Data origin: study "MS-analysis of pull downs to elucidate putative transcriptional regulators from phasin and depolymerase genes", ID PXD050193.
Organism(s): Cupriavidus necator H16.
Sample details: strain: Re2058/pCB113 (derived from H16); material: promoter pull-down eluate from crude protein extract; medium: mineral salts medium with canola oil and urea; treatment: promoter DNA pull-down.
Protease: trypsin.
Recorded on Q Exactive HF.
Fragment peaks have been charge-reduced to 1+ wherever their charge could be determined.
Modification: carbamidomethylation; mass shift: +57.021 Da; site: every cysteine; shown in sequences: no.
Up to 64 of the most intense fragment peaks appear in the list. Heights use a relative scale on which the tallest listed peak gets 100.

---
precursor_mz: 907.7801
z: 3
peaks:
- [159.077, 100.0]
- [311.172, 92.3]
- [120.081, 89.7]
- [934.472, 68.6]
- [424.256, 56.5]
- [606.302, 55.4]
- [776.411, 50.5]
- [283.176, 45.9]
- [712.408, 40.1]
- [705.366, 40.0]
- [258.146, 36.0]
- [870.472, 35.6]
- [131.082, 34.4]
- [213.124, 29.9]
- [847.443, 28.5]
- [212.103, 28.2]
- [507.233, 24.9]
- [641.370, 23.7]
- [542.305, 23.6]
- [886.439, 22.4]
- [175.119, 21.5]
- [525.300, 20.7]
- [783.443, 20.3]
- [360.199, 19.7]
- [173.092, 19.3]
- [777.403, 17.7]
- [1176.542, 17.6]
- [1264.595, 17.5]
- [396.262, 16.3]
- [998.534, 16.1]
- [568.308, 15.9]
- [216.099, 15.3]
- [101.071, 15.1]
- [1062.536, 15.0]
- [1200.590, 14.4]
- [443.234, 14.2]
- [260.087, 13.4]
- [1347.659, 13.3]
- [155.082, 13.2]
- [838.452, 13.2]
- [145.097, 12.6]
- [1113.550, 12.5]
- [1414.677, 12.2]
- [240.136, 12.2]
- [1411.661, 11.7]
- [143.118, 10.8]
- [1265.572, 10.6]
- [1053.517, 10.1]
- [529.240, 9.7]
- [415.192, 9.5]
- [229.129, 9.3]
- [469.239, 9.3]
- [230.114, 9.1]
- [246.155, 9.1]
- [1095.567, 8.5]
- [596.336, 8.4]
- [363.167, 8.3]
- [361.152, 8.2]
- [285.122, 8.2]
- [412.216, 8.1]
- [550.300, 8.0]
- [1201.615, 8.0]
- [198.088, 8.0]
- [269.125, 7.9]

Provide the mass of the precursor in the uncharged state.
Multiplying (m/z − 1.00728) by 3 gives a neutral mass of 2720.318 Da.

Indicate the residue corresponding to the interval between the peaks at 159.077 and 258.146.
Here the gap is 99.069, a match for valine (V) with its residue mass of 99.068.

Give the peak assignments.
* 101.07 = Imm-Q
* 120.08 = Imm-F
* 131.08 = a2
* 145.10 = internal TA-CO
* 155.08 = internal PG
* 159.08 = b2
* 173.09 = internal TA
* 175.12 = y1
* 198.09 = internal SQ-H2O
* 212.10 = internal PGG
* 216.10 = internal SQ
* 229.13 = y2-NH3
* 230.11 = internal TAG
* 240.14 = b3-H2O
* 246.16 = y2
* 258.15 = b3
* 260.09 = internal SDG
* 311.17 = internal VPGG
* 360.20 = y3
* 361.15 = internal VM[Oxidation]N
* 363.17 = internal SQF
* 412.22 = b5
* 424.26 = internal PGGVI
* 443.23 = y4-CH4SO
* 469.24 = b6
* 507.23 = y4
* 525.30 = internal PGGVIT
* 542.31 = y5-CH4SO
* 550.30 = b7-H2O
* 568.31 = b7
* 606.30 = y5
* 641.37 = y6-CH4SO
* 705.37 = y6
* 712.41 = y7-CH4SO
* 776.41 = y7
* 783.44 = y8-CH4SO
* 847.44 = y8
* 870.47 = y9-CH4SO
* 934.47 = y9
* 998.53 = y11-CH4SO
* 1062.54 = y11
* 1095.57 = b13
* 1200.59 = y13-CH4SO
* 1264.60 = y13
* 1347.66 = y14-CH4SO
* 1411.66 = y14

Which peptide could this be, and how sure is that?
SAVPGGVITAGNASQFSDGASAAVVM[Oxidation]NAR
Estimated probability: 99%

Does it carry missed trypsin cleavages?
None were missed.

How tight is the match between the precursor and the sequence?
That is an error of -0.1 ppm, since the calculated m/z is 907.7802.

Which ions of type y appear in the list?
y1, y2, y3, y4, y5, y6, y7, y8, y9, y11, y13 and y14.

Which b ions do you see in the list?
b2, b3, b5, b6, b7 and b13.